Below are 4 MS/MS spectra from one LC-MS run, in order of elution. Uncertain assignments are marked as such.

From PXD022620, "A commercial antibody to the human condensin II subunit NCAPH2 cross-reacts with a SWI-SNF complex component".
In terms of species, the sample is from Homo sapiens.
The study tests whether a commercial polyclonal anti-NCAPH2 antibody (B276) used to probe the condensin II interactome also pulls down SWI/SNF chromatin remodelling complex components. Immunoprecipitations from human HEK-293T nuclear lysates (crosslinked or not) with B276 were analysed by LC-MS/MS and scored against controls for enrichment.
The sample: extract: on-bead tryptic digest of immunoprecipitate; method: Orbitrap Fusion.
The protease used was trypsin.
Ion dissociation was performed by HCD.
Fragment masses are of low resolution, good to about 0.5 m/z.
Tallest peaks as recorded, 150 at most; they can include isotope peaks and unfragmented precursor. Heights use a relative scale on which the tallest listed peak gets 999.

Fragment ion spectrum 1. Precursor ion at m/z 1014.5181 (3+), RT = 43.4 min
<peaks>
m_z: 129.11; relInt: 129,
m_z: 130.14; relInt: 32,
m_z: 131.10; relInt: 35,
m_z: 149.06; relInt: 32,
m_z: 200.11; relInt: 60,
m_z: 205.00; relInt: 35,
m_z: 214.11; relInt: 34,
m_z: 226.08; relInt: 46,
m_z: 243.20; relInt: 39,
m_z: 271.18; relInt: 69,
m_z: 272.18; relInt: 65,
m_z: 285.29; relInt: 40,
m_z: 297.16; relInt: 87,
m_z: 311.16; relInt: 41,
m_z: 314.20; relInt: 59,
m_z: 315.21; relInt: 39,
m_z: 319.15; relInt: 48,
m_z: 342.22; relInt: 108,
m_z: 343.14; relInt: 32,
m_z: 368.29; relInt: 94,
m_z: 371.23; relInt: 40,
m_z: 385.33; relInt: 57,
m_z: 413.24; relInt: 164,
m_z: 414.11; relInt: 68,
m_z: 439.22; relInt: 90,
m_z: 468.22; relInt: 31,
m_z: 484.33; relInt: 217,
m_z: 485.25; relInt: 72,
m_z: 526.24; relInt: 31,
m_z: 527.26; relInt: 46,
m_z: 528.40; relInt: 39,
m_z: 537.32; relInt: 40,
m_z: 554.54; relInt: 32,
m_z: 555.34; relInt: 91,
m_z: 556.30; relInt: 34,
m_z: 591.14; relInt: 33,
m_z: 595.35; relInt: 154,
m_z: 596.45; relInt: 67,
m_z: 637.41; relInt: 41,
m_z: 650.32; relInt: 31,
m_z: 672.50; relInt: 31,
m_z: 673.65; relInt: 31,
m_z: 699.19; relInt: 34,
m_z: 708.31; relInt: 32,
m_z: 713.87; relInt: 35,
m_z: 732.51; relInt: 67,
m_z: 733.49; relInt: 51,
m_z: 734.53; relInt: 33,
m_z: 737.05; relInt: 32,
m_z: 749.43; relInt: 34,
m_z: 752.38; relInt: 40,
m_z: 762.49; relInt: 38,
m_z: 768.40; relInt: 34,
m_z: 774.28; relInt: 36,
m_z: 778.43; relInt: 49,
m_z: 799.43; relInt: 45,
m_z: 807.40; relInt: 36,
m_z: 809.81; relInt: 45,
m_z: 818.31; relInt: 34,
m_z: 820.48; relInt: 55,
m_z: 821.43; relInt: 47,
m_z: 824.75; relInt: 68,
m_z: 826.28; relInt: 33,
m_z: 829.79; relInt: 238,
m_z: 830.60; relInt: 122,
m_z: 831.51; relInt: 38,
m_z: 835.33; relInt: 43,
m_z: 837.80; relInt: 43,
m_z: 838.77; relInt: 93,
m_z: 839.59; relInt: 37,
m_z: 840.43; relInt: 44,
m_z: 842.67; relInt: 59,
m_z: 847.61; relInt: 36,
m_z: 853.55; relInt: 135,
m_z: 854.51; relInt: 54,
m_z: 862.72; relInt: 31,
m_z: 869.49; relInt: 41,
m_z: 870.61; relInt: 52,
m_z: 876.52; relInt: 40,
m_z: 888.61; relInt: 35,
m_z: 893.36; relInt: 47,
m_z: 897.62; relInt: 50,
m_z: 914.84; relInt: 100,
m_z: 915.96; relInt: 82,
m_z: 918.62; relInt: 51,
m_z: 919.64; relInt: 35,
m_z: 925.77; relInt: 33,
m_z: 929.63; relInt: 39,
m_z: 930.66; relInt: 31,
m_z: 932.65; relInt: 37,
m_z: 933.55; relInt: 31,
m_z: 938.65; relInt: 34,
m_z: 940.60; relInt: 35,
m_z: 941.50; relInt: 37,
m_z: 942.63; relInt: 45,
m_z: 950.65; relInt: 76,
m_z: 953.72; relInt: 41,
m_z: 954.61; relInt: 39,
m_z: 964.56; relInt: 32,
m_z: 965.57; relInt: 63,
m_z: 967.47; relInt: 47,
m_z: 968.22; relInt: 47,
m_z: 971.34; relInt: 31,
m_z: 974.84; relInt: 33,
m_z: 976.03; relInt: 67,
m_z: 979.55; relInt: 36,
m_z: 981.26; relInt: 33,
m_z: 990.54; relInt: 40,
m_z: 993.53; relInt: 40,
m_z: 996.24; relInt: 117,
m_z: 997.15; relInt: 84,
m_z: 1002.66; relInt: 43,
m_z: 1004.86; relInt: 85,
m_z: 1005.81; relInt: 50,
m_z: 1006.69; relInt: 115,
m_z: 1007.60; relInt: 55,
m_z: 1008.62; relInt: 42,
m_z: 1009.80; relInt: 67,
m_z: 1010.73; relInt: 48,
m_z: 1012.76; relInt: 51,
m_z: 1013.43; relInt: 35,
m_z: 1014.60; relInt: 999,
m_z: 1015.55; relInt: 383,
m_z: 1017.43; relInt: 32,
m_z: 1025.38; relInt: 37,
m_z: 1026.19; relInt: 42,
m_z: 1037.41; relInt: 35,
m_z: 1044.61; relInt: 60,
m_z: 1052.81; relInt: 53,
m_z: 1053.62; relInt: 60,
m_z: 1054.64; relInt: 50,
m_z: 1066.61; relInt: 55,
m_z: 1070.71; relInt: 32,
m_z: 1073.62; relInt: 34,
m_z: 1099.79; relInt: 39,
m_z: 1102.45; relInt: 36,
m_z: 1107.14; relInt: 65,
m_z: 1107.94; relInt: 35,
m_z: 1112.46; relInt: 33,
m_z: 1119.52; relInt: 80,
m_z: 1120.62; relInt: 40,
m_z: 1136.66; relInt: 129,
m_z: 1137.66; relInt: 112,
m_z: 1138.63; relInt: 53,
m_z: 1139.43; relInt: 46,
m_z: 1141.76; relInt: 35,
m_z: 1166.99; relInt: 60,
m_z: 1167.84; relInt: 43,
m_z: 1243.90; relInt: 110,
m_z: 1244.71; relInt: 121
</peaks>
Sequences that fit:
- GAAAAAAAPGPMLGGGGDGGGGLNSVHHHPLLPR picked at isotope +1 (confident)
Elemental formula: C130H206N44O39S; Theoretical neutral mass: 3039.5210 Da; Protein's organism: Homo sapiens; Order not shown by the fragments: G1-A2, P9-M12, G14-V26, P30-L31, P33-R34
Fragment matches:
m/z 129.11: b2
m/z 200.11: b3
m/z 271.18: b4
m/z 272.18: y2
m/z 342.22: b5
m/z 385.33: y3
m/z 413.24: b6
m/z 484.33: b7
m/z 485.25: b7 M+1
m/z 537.32: b8-18
m/z 555.34: b8
m/z 556.30: b8 M+1
m/z 595.35: y5
m/z 596.45: y5 M+1
m/z 732.51: y6
m/z 829.79: y26(3+)
m/z 869.49: y7
m/z 996.24: y21(2+)
m/z 1006.69: y8
m/z 1007.60: y8 M+1
m/z 1052.81: y22(2+)
m/z 1243.90: y26(2+)

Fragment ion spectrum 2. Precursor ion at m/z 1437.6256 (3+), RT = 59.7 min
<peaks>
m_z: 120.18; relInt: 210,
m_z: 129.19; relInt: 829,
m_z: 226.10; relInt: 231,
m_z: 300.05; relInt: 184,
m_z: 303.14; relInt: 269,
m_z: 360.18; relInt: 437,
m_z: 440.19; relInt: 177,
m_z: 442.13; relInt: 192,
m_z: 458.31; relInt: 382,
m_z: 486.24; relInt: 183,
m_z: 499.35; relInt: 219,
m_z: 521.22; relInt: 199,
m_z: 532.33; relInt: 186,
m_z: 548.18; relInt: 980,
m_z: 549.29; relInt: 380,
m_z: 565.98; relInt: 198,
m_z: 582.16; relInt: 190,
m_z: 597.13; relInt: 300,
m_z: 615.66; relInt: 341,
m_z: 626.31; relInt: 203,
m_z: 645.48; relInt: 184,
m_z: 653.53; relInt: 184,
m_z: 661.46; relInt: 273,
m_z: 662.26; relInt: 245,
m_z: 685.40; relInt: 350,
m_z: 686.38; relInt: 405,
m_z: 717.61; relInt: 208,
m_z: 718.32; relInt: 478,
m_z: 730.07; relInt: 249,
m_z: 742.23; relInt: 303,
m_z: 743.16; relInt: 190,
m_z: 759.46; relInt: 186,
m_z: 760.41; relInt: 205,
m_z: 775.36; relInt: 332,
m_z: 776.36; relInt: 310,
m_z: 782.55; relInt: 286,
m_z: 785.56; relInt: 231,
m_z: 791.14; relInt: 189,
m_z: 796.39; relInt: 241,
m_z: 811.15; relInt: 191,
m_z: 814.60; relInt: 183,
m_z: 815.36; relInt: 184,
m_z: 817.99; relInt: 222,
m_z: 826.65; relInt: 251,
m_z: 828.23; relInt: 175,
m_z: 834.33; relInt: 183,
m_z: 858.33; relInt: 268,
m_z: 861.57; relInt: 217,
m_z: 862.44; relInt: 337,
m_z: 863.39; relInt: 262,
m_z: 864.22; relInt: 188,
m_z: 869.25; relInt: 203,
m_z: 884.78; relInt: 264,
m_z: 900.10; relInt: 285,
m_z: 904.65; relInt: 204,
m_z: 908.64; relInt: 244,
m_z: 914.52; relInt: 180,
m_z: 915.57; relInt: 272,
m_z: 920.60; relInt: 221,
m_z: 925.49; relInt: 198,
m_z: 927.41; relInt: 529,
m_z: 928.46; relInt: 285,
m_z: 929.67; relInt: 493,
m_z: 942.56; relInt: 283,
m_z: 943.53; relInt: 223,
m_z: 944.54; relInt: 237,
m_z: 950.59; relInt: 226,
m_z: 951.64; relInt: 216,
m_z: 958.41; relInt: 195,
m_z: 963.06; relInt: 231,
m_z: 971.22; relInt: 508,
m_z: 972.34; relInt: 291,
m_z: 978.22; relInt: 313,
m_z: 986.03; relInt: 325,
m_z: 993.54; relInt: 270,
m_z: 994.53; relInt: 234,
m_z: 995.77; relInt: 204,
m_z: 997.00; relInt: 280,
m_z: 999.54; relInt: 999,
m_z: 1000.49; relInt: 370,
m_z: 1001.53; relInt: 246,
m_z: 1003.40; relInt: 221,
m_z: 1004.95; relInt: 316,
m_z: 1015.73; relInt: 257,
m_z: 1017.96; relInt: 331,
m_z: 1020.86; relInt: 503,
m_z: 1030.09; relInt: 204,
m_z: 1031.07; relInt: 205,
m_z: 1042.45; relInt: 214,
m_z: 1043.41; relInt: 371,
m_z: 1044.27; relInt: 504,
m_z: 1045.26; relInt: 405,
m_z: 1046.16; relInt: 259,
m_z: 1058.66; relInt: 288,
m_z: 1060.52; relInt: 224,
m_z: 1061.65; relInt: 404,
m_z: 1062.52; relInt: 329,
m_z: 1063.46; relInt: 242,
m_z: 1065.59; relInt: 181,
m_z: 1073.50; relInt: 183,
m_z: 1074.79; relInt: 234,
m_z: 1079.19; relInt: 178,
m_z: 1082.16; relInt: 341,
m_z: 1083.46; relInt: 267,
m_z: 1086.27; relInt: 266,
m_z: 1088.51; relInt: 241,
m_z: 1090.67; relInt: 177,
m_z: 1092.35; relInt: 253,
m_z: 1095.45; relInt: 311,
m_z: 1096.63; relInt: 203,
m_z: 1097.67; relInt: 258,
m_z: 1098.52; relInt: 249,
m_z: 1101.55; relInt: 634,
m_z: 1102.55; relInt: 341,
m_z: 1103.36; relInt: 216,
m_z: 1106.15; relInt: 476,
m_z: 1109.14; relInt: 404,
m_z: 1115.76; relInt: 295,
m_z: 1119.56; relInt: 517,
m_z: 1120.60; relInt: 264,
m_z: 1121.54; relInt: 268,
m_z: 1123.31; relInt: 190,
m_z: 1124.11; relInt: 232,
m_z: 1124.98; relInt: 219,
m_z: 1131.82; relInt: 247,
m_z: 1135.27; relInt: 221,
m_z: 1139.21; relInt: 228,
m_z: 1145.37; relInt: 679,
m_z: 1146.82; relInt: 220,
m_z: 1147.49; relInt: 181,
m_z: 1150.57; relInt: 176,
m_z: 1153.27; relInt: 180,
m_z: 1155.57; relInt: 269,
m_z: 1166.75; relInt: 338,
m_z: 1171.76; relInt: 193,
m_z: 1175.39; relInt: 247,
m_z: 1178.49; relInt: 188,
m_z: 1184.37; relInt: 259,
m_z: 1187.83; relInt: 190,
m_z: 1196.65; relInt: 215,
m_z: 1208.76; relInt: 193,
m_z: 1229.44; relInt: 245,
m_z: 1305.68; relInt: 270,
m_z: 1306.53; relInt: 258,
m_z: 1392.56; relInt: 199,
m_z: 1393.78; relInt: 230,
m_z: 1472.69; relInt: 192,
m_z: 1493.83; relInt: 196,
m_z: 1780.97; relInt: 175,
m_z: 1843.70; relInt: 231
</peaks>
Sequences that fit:
- KVPGSSEPFMTQGQM[Oxidation]PNSSMQDMYNQSPSGAMSNLGMGQR picked at isotope +2 (unlikely)
- KVPGSSEPFMTQGQMPNSSM[Oxidation]QDMYNQSPSGAMSNLGMGQR picked at isotope +2 (unlikely)
- KVPGSSEPFMTQGQMPNSSMQDM[Oxidation]YNQSPSGAMSNLGMGQR picked at isotope +2 (unlikely)
The fragments leave the site open.
Protein's organism: Homo sapiens
Fragment matches (top candidate):
m/z 120.18: imm. F
m/z 303.14: y2
m/z 360.18: y3
m/z 548.18: y5
m/z 549.29: y5 M+1
m/z 645.48: b12(2+)
m/z 653.53: y13(2+)
m/z 661.46: y6
m/z 685.40: b7
m/z 775.36: y7
m/z 782.55: b8
m/z 817.99: y16(2+)
m/z 862.44: y8
m/z 929.67: b9
m/z 993.54: y9
m/z 1042.45: b10-18
m/z 1060.52: b10
m/z 1121.54: y11
m/z 1208.76: y12
m/z 1305.68: y13
m/z 1306.53: y13 M+1
m/z 1392.56: y14

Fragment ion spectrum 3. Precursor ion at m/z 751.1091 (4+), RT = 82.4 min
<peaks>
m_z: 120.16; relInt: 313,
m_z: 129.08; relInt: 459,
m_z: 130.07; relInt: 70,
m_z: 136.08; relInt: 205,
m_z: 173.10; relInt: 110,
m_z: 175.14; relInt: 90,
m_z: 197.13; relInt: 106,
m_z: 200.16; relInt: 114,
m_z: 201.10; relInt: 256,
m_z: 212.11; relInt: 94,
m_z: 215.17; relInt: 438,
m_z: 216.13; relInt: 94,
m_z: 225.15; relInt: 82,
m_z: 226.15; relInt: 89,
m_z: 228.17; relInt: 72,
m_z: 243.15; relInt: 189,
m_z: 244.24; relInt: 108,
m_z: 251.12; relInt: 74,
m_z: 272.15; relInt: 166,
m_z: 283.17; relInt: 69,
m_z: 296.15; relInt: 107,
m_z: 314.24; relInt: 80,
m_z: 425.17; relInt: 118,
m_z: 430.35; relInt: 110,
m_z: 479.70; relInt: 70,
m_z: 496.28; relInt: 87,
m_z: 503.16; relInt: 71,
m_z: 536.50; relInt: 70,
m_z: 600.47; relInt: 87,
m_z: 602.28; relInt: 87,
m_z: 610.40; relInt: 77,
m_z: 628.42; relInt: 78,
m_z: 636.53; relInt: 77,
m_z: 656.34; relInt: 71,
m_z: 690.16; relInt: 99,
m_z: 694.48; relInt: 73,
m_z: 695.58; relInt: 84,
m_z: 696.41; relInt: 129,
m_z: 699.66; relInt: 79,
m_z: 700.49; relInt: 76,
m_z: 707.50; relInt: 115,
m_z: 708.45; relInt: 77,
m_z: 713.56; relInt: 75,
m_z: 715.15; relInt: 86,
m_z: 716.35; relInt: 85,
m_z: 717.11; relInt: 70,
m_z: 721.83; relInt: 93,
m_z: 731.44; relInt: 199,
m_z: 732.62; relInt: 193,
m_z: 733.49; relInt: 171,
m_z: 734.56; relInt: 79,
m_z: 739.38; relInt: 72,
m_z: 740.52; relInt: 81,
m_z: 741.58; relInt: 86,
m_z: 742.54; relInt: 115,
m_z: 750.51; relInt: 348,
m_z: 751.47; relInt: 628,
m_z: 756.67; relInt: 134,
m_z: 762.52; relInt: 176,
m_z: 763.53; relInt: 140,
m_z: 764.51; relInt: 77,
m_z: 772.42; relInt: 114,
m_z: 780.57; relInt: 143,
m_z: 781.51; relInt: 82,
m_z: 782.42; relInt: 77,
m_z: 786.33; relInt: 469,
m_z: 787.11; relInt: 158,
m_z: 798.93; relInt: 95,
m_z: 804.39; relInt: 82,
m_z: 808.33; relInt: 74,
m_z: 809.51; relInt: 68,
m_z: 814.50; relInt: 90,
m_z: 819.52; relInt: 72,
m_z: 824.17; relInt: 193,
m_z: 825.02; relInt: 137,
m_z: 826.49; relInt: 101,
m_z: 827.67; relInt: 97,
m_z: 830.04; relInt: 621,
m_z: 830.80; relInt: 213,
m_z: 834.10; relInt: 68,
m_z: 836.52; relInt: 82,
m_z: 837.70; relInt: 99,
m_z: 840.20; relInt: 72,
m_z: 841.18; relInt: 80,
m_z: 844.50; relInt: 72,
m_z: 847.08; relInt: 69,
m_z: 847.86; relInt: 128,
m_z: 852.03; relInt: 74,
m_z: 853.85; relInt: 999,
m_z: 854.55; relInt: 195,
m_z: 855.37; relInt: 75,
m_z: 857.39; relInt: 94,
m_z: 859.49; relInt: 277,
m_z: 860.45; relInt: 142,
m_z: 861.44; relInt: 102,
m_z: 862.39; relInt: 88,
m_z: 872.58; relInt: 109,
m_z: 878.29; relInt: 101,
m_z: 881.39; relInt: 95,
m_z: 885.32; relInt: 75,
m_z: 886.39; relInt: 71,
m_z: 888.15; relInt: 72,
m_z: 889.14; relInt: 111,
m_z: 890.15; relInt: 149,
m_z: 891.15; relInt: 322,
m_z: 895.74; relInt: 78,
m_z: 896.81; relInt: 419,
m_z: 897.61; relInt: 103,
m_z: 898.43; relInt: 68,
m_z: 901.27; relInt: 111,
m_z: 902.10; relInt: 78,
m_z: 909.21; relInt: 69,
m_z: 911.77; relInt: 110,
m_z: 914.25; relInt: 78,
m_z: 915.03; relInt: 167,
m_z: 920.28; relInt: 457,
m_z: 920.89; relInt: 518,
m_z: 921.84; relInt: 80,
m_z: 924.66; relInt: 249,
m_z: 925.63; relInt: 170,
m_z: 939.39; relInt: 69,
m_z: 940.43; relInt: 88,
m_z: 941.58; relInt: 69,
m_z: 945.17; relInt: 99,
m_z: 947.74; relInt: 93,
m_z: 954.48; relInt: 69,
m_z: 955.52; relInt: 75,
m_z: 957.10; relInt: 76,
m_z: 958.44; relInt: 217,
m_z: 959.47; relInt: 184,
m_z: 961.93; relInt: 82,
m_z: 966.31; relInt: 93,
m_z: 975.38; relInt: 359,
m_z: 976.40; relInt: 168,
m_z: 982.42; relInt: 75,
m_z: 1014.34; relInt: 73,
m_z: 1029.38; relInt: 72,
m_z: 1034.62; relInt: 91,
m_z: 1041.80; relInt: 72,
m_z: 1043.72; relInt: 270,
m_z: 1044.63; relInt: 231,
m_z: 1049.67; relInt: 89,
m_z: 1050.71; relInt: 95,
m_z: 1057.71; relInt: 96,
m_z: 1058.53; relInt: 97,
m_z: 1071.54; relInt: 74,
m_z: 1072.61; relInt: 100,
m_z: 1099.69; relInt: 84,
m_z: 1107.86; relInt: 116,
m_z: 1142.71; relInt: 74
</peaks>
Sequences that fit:
- ELAEAMAAQHTAESECEQ[+0.9840]LVKEVAAWR (unlikely)
- ELAEAMAAQHTAESECEQLVKEVAAWR picked at isotope +1 (unlikely)
- ELAEAMAAQ[+0.9840]HTAESECEQLVKEVAAWR (unlikely)
Fragment matches (top candidate):
m/z 175.14: y1
m/z 215.17: a2
m/z 225.15: b2-18
m/z 243.15: b2
m/z 296.15: b3-18
m/z 314.24: b3
m/z 425.17: b4-18
m/z 496.28: b5-18
m/z 503.16: y4
m/z 602.28: y5
m/z 731.44: y6
m/z 830.04: y22(3+)
m/z 853.85: y23(3+)
m/z 859.49: y7
m/z 860.45: y7 M+1
m/z 896.81: y24(3+)
m/z 920.89: y25(3+)
m/z 958.44: y8 or y26(3+)
m/z 975.38: y17(2+)
m/z 1071.54: y9

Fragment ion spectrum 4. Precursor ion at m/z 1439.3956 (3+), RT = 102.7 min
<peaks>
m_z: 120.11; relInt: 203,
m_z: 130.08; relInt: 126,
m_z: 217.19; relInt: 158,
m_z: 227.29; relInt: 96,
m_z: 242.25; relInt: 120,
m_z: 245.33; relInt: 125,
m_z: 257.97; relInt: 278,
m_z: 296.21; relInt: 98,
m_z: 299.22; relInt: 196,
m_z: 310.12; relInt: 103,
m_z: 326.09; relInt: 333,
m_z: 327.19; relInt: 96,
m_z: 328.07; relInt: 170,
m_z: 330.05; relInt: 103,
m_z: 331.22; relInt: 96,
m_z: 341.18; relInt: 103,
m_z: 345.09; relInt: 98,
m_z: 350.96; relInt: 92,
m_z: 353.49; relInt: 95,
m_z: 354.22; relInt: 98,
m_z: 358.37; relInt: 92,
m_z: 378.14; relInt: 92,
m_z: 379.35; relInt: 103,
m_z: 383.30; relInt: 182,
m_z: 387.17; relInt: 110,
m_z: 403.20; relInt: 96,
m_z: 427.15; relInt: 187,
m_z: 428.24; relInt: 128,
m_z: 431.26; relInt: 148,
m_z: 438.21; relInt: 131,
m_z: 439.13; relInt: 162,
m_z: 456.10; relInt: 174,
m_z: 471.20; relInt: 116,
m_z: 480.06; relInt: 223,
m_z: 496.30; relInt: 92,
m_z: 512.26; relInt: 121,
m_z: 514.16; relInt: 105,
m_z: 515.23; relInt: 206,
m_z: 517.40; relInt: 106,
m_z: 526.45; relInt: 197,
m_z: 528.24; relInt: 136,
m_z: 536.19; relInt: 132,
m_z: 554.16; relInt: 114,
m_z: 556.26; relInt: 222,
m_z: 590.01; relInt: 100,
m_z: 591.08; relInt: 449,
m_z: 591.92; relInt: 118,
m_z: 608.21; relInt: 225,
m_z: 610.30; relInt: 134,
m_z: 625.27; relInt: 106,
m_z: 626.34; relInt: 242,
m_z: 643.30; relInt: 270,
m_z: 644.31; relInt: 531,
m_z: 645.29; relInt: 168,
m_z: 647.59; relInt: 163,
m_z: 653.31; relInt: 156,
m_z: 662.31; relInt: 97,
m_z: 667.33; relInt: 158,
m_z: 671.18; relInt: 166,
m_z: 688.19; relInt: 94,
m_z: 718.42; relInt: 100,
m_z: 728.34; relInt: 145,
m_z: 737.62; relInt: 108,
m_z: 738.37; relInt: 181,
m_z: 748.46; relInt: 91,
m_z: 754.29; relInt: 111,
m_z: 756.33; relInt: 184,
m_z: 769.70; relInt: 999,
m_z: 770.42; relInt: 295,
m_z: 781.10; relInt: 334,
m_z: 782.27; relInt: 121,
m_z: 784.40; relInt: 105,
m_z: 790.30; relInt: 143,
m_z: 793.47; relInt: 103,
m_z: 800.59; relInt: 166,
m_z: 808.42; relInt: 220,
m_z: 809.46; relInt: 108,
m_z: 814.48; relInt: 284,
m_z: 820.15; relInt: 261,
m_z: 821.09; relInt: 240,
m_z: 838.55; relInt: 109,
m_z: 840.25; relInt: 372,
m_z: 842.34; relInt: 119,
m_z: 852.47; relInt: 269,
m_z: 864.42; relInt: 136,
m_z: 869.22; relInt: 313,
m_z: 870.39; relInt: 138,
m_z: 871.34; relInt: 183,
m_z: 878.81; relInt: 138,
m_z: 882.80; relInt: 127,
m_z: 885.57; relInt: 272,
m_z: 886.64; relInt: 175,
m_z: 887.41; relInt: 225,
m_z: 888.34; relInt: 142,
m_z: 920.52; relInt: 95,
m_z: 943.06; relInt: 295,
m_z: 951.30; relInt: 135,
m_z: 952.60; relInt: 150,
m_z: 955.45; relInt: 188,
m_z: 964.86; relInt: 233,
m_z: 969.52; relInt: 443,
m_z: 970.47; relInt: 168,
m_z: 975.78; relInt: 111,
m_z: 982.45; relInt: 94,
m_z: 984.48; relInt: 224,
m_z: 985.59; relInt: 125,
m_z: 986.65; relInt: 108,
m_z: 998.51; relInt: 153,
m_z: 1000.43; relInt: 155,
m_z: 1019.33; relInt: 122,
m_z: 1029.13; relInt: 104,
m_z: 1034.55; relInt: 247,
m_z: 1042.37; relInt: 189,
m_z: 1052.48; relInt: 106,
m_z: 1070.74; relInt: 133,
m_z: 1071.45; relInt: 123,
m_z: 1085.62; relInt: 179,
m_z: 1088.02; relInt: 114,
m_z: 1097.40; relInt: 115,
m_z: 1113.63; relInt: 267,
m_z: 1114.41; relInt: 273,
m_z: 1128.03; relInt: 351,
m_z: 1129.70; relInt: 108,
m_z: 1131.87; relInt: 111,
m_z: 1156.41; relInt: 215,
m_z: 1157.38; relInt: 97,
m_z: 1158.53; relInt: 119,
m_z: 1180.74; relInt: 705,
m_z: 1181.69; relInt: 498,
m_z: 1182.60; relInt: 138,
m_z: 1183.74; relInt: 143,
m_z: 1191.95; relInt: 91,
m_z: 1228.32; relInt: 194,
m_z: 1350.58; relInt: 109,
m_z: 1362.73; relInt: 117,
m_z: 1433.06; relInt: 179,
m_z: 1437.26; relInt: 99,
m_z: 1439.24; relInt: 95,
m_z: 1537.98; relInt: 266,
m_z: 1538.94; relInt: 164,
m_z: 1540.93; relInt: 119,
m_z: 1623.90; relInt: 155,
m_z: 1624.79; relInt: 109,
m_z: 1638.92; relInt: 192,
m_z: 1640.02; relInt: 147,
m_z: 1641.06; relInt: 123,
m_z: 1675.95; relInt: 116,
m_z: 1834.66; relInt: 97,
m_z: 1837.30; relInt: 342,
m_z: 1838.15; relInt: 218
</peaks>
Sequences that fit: unknown